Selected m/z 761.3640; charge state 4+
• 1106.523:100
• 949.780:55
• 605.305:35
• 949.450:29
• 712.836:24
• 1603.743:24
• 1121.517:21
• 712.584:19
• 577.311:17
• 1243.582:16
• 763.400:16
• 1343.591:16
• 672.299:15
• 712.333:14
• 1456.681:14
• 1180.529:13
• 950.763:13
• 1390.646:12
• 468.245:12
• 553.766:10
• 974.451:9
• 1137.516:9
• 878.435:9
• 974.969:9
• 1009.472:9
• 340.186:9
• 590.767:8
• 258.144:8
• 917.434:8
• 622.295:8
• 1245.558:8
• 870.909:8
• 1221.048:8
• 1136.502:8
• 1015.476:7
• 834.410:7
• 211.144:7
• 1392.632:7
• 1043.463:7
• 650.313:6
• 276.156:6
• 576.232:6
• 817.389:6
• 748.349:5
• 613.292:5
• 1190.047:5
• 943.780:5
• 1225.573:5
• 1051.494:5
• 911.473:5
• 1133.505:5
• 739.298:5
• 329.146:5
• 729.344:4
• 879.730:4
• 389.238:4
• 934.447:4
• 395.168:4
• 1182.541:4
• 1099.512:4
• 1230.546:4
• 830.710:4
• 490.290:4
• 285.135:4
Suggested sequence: PVPLEQHPDYAEYIFHPMDLC[Carbamidomethyl]TLEK
How sure: 0.99
Mods: carbamidomethylation on C21; Calculated mass: 3041.4303 Da; Error: -1.1 ppm; Intensity explained: 63%; Cleavages seen: 14 of 24; Protein match: MYND-type zinc finger-containing chromatin reader ZMYND8 (ZMYND8, Q9ULU4); Protein positions: 176-200; Neutral mass: 3041.427 Da; Order taken from the database: P1-V2, P3-Q6, P8-D9, Y10-I14, E24-K25
Assigned peaks:
• 1106.523:100 = y9
• 949.780:55 = y23³⁺ isotope
• 605.305:35 = int. PLEQH
• 949.450:29 = y23³⁺
• 712.836:24 = y23⁴⁺ 2nd isotope
• 1603.743:24 = unassigned
• 1121.517:21 = y18²⁺
• 712.584:19 = y23⁴⁺ isotope
• 577.311:17 = unassigned
• 1243.582:16 = y10
• 763.400:16 = y6
• 1343.591:16 = unassigned
• 672.299:15 = unassigned
• 712.333:14 = y23⁴⁺
• 1456.681:14 = unassigned
• 1180.529:13 = unassigned
• 950.763:13 = unassigned
• 1390.646:12 = y11
• 468.245:12 = int. PLEQ
• 553.766:10 = y9²⁺
• 974.451:9 = unassigned
• 1137.516:9 = unassigned
• 878.435:9 = y7
• 974.969:9 = unassigned
• 1009.472:9 = y8
• 340.186:9 = int. PLE
• 590.767:8 = unassigned
• 258.144:8 = y2-H2O
• 917.434:8 = unassigned
• 622.295:8 = y10²⁺
• 1245.558:8 = y20-NH3²⁺
• 870.909:8 = unassigned
• 1221.048:8 = unassigned
• 1136.502:8 = unassigned
• 1015.476:7 = y16²⁺
• 834.410:7 = unassigned
• 211.144:7 = unassigned
• 1392.632:7 = unassigned
• 1043.463:7 = unassigned
• 650.313:6 = y5
• 276.156:6 = y2
• 576.232:6 = int. PDYAE
• 817.389:6 = unassigned
• 748.349:5 = unassigned
• 613.292:5 = y10-H2O²⁺
• 1190.047:5 = y19²⁺
• 943.780:5 = unassigned
• 1225.573:5 = y10-H2O
• 1051.494:5 = unassigned
• 911.473:5 = unassigned
• 1133.505:5 = unassigned
• 739.298:5 = int. PDYAEY
• 329.146:5 = unassigned
• 729.344:4 = unassigned
• 879.730:4 = unassigned
• 389.238:4 = y3
• 934.447:4 = unassigned
• 395.168:4 = int. EQH
• 1182.541:4 = unassigned
• 1099.512:4 = unassigned
• 1230.546:4 = unassigned
• 830.710:4 = unassigned
• 490.290:4 = y4
• 285.135:4 = unassigned

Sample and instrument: The origin of the sample is Homo sapiens. Experimental condition: strain: U2OS; treatment: hydroxyurea; time: 24 h; extract: His10-SUMO-2 conjugate purification (denaturing). Peptides were produced with trypsin as the protease. Precursor fragmentation: HCD.